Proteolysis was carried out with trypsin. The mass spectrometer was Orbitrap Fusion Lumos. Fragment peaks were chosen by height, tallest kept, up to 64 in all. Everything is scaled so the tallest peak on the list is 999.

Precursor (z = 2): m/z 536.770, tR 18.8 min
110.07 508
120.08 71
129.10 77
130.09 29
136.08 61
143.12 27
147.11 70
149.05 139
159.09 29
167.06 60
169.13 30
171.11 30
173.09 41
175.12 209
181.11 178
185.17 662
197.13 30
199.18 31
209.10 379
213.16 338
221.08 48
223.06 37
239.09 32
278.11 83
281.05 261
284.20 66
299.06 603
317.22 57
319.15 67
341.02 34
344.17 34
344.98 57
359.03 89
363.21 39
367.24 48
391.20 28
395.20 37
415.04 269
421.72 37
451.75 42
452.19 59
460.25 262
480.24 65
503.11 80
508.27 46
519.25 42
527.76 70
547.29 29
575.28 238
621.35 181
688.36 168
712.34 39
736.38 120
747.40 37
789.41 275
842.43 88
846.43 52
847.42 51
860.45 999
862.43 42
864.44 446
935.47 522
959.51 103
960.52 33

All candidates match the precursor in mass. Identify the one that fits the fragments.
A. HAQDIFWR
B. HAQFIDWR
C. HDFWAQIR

Answer: A (HAQDIFWR). Matches (b and y ions) = 9 for A, 6 for B and 2 for C.

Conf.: firm, 99%
Annotation:
  935.47 y7
  110.07 H immonium
  864.44 y6
  209.10 b2
  175.12 y1
  621.35 y4
  181.11 a2
  736.38 y5
  120.08 F immonium
  527.76 prec-H2O^2+
  452.19 b4
  846.43 y6-H2O
  847.42 y6-NH3
  508.27 y3
  712.34 b6
  344.17 y2-NH3
  159.09 W immonium